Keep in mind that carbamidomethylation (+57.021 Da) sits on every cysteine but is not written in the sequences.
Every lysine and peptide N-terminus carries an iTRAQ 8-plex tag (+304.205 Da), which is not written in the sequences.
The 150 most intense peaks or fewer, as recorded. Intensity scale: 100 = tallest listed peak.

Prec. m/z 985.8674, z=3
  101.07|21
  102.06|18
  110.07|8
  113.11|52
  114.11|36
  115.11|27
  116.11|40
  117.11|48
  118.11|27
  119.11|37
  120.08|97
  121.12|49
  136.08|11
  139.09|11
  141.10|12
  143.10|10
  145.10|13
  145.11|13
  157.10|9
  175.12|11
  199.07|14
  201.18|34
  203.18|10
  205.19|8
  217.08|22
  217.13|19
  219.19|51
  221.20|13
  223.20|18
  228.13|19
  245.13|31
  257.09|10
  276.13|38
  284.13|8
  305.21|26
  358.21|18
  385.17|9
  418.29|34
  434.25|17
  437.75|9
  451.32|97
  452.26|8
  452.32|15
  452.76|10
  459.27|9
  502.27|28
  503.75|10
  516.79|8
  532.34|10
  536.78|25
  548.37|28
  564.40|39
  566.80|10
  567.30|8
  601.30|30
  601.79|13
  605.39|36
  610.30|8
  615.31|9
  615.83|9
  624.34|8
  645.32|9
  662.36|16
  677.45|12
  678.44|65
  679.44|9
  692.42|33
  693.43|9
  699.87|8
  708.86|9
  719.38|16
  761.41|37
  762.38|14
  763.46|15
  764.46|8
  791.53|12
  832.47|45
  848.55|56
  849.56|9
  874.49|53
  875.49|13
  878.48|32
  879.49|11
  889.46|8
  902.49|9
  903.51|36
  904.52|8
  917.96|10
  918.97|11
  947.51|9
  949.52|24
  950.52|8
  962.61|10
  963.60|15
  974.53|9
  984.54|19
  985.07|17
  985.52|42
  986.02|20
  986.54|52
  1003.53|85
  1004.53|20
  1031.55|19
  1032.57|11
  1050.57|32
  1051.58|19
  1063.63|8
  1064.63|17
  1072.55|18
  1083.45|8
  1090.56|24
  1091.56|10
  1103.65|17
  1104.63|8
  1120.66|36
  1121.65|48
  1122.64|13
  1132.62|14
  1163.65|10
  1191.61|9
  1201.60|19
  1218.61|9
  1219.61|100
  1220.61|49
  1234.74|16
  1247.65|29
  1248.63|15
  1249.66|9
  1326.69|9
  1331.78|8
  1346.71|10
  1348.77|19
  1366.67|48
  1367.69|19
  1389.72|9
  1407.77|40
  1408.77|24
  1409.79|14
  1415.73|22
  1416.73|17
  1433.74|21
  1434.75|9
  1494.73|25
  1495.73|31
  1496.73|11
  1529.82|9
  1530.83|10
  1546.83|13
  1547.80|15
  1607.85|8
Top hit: LNNDLESEFQLNLGTN[Deamidated]GINLK
How sure: probable
Chemical formula: C115[13C]14H211N33[15N]2O43
Share of listed intensity explained: 43%
Bonds covered: 18 of 20
Source protein: NADH dehydrogenase subunit 11 (nad11-b, F1DGQ3)
Observed mass: 2954.580 Da
Residues whose order the peaks leave open: N3-D4, T15-N16
Peak annotations:
101.07	Imm-Q
102.06	Imm-E
113.11	reporter
114.11	reporter
115.11	reporter
116.11	reporter
117.11	reporter
118.11	reporter
119.11	reporter
121.12	reporter
305.21	intact tag
418.29	b1
451.32	y1
452.32	y1 M+1
532.34	b2
564.40	y2
678.44	y3
679.44	y3 M+1
761.41	b4
791.53	y4
848.55	y5
874.49	b5
1003.53	b6
1004.53	b6 M+1
1064.63	y7
1072.55	b7-18
1090.56	b7
1091.56	b7 M+1
1103.65	y8-18
1104.63	y8-17
1121.65	y8
1191.61	a8
1201.60	b8-18
1219.61	b8
1220.61	b8 M+1
1234.74	y9
1348.77	y10
1366.67	b9
1494.73	b10
1495.73	b10 M+1
1496.73	b10 M+2

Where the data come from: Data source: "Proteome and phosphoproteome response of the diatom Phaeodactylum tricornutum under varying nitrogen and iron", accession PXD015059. The sample was prepared from Phaeodactylum tricornutum. Sample conditions: material: cells. The protease here was trypsin. Instrument for these spectra: LTQ Orbitrap Velos.